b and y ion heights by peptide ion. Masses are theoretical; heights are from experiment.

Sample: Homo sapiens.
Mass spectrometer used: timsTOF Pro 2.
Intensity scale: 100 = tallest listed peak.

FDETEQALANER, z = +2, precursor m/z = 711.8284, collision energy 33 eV
263.103   78 b2, 392.145   35 b3, 418.204   32 y3, 489.242   32 y4,
602.326   25 y5, 622.235   41 b5, 673.363   18 y6, 750.294   24 b6,
801.421   100 y7, 821.331   32 b7, 930.464   33 y8, 934.415   9 b8,
1031.512   33 y9, 1160.554   20 y10, 1275.581   8 y11

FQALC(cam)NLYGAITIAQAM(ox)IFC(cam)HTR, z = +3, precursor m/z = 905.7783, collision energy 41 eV
276.134   48 b2, 347.171   56 b3, 460.255   64 b4, 573.256   43 y4,
590.273   36 y9^2+, 620.286   36 b5, 720.325   52 y5, 789.400   40 y13^2+,
833.409   25 y6, 847.413   17 b7, 853.429   80 y15^2+, 934.961   100 y16^2+,
980.444   60 y7, 991.503   60 y17^2+, 1051.481   31 y8, 1128.540   59 y19^2+,
1138.535   11 b10, 1179.540   38 y9, 1185.082   68 y20^2+, 1220.600   71 y21^2+,
1250.577   76 y10, 1251.619   34 b11, 1464.709   18 y12

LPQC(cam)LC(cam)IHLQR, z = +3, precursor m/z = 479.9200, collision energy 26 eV
470.263   93 y7^2+, 553.320   52 y4, 666.405   100 y5, 939.519   46 y7,
1099.550   59 y8, 1227.609   23 y9

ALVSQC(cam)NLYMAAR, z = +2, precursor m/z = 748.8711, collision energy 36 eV
317.193   46 y3, 371.229   75 b4, 448.234   46 y4, 499.287   61 b5,
611.297   100 y5, 724.381   53 y6, 838.424   51 y7, 886.445   29 b8,
998.455   43 y8, 1126.513   50 y9, 1213.545   64 y10, 1312.614   26 y11

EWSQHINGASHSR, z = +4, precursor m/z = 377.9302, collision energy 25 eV
399.210   61 y3, 486.242   100 y4, 614.300   75 y6, 690.332   71 y12^2+,
728.343   64 y7, 841.427   56 y8